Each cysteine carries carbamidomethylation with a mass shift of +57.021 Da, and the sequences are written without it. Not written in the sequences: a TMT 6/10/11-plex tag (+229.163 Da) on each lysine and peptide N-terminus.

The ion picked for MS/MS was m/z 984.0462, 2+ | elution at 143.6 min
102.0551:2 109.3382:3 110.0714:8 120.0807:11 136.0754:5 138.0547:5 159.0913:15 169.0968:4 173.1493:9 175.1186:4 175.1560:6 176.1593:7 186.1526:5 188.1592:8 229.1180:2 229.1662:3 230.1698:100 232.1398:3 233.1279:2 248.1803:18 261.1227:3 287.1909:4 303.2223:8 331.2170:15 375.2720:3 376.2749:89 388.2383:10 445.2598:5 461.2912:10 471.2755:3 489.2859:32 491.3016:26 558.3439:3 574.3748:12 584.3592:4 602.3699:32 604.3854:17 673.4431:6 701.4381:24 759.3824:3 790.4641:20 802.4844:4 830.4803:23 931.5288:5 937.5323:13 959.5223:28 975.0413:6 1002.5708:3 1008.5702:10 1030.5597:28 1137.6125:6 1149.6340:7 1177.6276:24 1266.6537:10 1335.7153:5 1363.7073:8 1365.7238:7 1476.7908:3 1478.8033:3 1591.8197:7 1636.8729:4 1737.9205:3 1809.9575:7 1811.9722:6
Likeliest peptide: TGTLVEEAFWIDK (confidence 99%)
Modified residues: only the fixed ones | Calculated monoisotopic mass: 1966.0817 Da | Precursor error: -2.0 ppm | Matched intensity: 84% | Cleavages seen: 12 of 12 | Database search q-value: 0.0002 | Observed mass: 1966.078 Da
Assignments:
ion	m/z
imm. E	102.06
imm. F	120.08
imm. W	159.09
VE internal	229.12
tag ion	230.17
a1	303.22
b1	331.22
y1	376.27
b2	388.24
a3	461.29
b3-H2O	471.28
b3	489.29
y2	491.30
a4	574.37
b4-H2O	584.36
b4	602.37
y3	604.39
a5	673.44
b5	701.44
y4	790.46
a6	802.48
b6	830.48
a7	931.53
y5	937.53
b7	959.52
precursor-H2O 2+	975.04
a8	1002.57
y6	1008.57
b8	1030.56
y7	1137.61
a9	1149.63
b9	1177.63
y8	1266.65
a10	1335.72
b10	1363.71
y9	1365.72
b11	1476.79
y10	1478.80
b12	1591.82
y12	1636.87

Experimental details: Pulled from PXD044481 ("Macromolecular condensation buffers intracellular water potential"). Taxonomy: Mus musculus. Experimental condition: material: primary lung fibroblasts; tmt channels: control, hypoosmotic, hyperosmotic, low temperature, high temperature (duplicates) mixed in one run. Cleavage enzyme: trypsin. Acquired on Q Exactive with HCD.